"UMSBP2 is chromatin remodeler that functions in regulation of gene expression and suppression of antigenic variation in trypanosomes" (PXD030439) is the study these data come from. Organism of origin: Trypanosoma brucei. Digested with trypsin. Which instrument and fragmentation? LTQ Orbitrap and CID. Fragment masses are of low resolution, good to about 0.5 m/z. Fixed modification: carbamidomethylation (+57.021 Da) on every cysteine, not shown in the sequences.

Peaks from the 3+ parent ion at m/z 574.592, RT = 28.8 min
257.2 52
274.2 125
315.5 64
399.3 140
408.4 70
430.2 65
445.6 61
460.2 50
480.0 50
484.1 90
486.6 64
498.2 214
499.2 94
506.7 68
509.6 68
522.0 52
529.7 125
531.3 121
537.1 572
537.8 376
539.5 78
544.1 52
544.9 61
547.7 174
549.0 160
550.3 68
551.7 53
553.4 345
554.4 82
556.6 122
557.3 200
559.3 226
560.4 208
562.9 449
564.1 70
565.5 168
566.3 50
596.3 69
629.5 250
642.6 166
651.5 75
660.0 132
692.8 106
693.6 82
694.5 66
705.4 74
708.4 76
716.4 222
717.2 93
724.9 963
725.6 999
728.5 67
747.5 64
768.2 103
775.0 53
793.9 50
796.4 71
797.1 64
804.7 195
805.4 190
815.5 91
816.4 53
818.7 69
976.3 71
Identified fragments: 399.3 y3, 629.5 y5, 728.5 y6, 815.5 y7, 408.4 y7^2, 529.7 y9^2, 651.5 y11^2, 724.9 y12^2, 537.1 y13^3, 274.2 b2, 550.3 b4, 547.7 b9^2, 498.2 y4 or b8^2, 816.4 y7 isotope
Hits:
#1 LCM(ox)ENGWSVMVSHR: 0.98
Modified residues: oxidation on M3; Molecular formula: C71H112N22O22S3; Calculated mass: 1720.7484 Da; Matched intensity: 31%; Protein's organism: Trypanosoma brucei; Neutral mass: 1720.754 Da; Stretches of unproven order: G6-W7, M10-V11, S12-R14